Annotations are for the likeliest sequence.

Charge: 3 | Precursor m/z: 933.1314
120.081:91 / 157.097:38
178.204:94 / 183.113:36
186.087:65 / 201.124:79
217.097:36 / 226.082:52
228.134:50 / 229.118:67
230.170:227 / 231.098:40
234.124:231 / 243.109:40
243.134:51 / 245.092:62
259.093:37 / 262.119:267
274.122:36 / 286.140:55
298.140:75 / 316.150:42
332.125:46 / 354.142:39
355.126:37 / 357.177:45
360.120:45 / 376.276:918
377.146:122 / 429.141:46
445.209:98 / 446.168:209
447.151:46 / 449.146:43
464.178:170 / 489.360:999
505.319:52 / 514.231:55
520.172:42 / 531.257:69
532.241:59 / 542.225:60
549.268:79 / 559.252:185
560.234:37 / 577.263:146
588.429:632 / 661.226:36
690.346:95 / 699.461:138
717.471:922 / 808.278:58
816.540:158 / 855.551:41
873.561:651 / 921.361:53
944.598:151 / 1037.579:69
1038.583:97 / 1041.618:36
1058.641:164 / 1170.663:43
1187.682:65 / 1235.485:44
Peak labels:
y1 +K[TMT6plex] 376.28
y2 +L 489.36
y3 +V 588.43
y4 +E 717.47
y5 +V 816.54
y6 +G 873.56
y7 +A 944.60
y8 +N 1058.64
y9 +E 1187.68
b2 +NF 262.12
b3 +D 377.15
b4 +S 464.18
b5 +L 577.26
b6 +I 690.35
y4-H2O 699.46
y6-H2O 855.55
y8-NH3 1041.62
y9-NH3 1170.66
b2-NH3 245.09
b3-NH3 360.12
b4-H2O 446.17
b4-NH3 447.15
b5-H2O 559.25
b5-NH3 560.23
a2 234.12
a5 549.27
internal GV 157.10
internal SL-H2O 183.11
internal NA 186.09
internal SL 201.12
internal AGV 228.13
internal VE 229.12
internal TE 231.10
internal NAG 243.11
internal EL 243.13
internal EE 259.09
internal GVE 286.14
internal DSL-H2O 298.14
internal DSL 316.15
internal LEN 357.18
internal SSNC[Carbamidomethyl] 449.15
internal C[Carbamidomethyl]TEE 520.17
F immonium 120.08
whole tag 230.17
Possible identities:
* NFDSLISSNC[Carbamidomethyl]TEELENAGVEVLK[TMT6plex] [99%]
Modified residues: carbamidomethylation on C10 and a TMT 6/10/11-plex tag on K23
Molecular formula: C116[13C]4H194N29[15N]O44S
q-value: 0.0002
Taxon: Mus musculus

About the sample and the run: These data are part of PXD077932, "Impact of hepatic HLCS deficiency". The sample analysed here came from Mus musculus. Recorded for this sample: run type: fraction series; material: liver; genotype: Hlcs floxed; time: 24 h fasted; tmt mix: eGFP-injected control and iCre-injected Hlcs liver knockout; fraction: 18. The protein sample was treated with trypsin for digestion. For these measurements the instrument was Orbitrap Fusion Lumos and fragmentation was done by HCD.